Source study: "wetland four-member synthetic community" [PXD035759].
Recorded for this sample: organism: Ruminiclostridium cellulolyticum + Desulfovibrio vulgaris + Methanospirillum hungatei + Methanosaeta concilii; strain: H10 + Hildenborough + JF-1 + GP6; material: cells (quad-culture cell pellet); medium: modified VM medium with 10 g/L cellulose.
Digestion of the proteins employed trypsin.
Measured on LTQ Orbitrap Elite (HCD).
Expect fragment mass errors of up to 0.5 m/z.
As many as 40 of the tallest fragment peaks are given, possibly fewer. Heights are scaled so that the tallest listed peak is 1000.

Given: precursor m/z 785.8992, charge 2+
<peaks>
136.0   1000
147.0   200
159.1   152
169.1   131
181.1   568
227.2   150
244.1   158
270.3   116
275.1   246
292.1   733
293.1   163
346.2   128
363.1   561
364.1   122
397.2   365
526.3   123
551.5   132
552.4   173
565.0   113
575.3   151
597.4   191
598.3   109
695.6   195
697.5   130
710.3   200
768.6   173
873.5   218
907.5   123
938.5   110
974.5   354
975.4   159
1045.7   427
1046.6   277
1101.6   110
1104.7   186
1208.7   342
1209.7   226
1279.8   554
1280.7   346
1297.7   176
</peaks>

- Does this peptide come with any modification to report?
  No, there is none to report.

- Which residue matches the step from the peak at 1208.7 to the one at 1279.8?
  The residue mass of alanine (A) is 71.0, which matches the gap of 71.1.

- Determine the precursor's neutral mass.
  Mass (neutral) 1569.784 Da, computed as (m/z − 1.00728) × 2.

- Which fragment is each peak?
  147.0 is y1 +K, 397.2 is y3 +HI, 710.3 is y6 +LAE, 873.5 is y7 +Y, 974.5 is y8 +T, 1045.7 is y9 +A, 1208.7 is y10 +Y, 1279.8 is y11 +A, 292.1 is b2 +YQ, 363.1 is b3 +A, 695.6 is y12-18^2, 275.1 is b2-17, 346.2 is b3-17, 526.3 is y4 or b4, 597.4 is y5 or b5, 364.1 is b3 13C, 975.4 is y8 13C, 1046.6 is y9 13C, 1209.7 is y10 13C, 1280.7 is y11 13C

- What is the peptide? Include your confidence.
  1) YQAYATYLAEHIK	99%